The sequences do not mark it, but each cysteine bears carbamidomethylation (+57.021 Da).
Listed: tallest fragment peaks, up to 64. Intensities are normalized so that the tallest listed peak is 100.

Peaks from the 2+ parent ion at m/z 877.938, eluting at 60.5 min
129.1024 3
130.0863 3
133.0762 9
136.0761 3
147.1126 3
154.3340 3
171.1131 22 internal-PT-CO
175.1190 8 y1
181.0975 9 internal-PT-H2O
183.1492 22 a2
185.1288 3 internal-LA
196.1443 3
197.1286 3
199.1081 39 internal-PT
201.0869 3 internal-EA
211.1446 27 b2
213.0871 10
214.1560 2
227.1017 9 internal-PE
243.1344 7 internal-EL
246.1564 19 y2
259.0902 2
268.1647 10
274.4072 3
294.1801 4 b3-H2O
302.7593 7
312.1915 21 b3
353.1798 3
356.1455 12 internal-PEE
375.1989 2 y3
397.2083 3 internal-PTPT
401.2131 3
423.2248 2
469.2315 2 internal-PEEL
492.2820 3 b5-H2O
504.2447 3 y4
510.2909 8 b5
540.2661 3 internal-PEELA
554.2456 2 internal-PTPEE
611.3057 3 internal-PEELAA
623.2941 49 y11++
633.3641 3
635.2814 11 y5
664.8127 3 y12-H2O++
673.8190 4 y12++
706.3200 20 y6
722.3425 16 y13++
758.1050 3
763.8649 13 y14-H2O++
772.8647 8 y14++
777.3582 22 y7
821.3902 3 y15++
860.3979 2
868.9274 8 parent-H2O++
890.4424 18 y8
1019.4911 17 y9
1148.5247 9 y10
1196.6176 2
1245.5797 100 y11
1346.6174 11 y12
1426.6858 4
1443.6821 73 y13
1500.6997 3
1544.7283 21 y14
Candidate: LPTPTPEELAAMEEAR
Match confidence: high
Also possible: none found
Modifications: none | Formula: C75H123N19O27S | Monoisotopic mass: 1753.8557 Da | Explained intensity: 87% | Backbone bonds with an ion: 15 of 15 | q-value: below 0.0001 | From protein: Tropomyosin-1, isoforms 33/34 (Tm1, P49455) | Residues the ladder does not order: none

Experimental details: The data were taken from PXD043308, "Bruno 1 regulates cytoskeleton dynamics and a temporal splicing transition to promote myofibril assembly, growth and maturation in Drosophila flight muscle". Sampled organism(s): Drosophila melanogaster. Sample details: material: flight muscle. The proteins had been digested by trypsin. Spectra were acquired by HCD fragmentation; the instrument was Q Exactive HF.